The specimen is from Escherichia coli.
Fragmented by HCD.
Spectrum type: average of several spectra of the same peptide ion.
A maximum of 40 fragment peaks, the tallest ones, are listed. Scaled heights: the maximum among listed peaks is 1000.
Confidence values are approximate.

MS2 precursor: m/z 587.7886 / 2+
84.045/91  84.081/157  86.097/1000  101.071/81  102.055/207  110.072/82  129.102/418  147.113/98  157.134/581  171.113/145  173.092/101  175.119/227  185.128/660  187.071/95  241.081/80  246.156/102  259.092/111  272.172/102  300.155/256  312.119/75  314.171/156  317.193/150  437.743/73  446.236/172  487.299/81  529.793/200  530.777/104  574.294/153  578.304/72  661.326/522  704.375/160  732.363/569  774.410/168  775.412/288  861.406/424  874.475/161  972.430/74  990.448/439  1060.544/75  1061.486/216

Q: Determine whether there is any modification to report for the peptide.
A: Yes. To be listed: deamidation on Q3.

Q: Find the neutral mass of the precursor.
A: 1173.563 Da, from (m/z − 1.00728) × 2.

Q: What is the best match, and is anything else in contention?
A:
1. LAQ[+0.9840]EASQEAAR - 0.99

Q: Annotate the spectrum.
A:
175.119 y1 +R
246.156 y2 +A
317.193 y3 +A
446.236 y4 +E
574.294 y5 +Q
661.326 y6 +S
732.363 y7 +A
861.406 y8 +E
990.448 y9 +Q[+0.9840]
1061.486 y10 +A
185.128 b2 +LA
314.171 b3 +Q[+0.9840]
972.430 y9-H2O
157.134 a2
241.081 internal-Q[+0.9840]E-H2O
259.092 internal-Q[+0.9840]E
84.045 imm(E-H2O)
86.097 imm(L/I)
101.071 imm(Q)
102.055 imm(E)